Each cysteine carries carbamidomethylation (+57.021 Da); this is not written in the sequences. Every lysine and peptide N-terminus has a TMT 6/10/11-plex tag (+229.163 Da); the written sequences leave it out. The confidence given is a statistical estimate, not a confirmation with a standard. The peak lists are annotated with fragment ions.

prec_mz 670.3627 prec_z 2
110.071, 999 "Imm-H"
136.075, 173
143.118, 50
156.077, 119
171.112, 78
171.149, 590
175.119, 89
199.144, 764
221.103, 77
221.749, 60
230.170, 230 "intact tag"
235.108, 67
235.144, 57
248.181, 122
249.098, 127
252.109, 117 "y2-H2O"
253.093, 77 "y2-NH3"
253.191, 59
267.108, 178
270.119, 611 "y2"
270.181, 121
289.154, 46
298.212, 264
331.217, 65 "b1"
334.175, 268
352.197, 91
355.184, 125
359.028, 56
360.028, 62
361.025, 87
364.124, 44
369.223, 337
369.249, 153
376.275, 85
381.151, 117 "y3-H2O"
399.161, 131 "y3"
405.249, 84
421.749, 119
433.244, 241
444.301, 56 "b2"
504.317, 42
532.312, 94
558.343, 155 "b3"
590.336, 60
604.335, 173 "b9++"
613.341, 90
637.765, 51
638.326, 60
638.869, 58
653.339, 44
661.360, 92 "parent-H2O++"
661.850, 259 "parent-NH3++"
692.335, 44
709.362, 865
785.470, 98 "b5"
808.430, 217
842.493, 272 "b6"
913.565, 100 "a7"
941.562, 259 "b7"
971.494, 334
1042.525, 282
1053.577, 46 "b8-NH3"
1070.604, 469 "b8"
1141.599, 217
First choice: TLNINGVEHN
Assignment confidence: high, 99%
Calculated mass: 1338.7095 Da | Precursor mass error: +1.0 ppm | Bonds covered: 8 of 9 | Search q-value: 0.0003 | Precursor neutral mass: 1338.711 Da | Stretches of unproven order: I4-N5

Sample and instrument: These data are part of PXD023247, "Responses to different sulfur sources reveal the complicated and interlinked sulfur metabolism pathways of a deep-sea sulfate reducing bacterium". The biological material was derived from Oceanidesulfovibrio marinus. Conditions of this sample: run type: fraction series; strain: CS1; material: cells. The protease here was trypsin. The fragmentation method was HCD, and the measurements were made on Q Exactive Plus.